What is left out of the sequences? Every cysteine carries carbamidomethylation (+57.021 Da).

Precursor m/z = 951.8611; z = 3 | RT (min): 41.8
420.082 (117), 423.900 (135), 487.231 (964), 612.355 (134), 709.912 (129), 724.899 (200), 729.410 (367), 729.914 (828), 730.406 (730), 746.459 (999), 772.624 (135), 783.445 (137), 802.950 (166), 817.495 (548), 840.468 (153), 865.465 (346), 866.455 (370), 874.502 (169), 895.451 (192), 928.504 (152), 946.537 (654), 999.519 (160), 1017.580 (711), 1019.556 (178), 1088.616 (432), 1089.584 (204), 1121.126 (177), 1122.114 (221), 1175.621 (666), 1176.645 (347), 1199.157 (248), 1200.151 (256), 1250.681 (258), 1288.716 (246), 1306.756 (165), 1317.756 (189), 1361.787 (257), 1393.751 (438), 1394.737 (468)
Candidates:
  IELTGVDGVRPELSVLSAAEAPLFTLR [90%]
Molecular formula: C128H213N33O40
Theoretical neutral mass: 2852.5648 Da
Precursor error: -1.2 ppm
Intensity explained: 43%
Backbone bonds with an ion: 9 of 26
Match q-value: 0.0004
Observed mass: 2852.561 Da
Annotated peaks:
b14-H2O^2	724.899
y14-NH3^2	729.410
y6	746.459
b15^2	783.445
y7	817.495
b9-H2O	866.455
y8	946.537
y9	1017.580
y10	1088.616
y21^2	1121.126
y11	1175.621
y23^2	1199.157
y12	1288.716

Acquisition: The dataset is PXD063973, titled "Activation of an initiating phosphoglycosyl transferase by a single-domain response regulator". Sample origin: Myxococcus xanthus DK 1622. Recorded for this sample: strain: DK1622 background; material: cells. The proteins underwent trypsin digestion. Measured on Orbitrap Exploris 480 (HCD).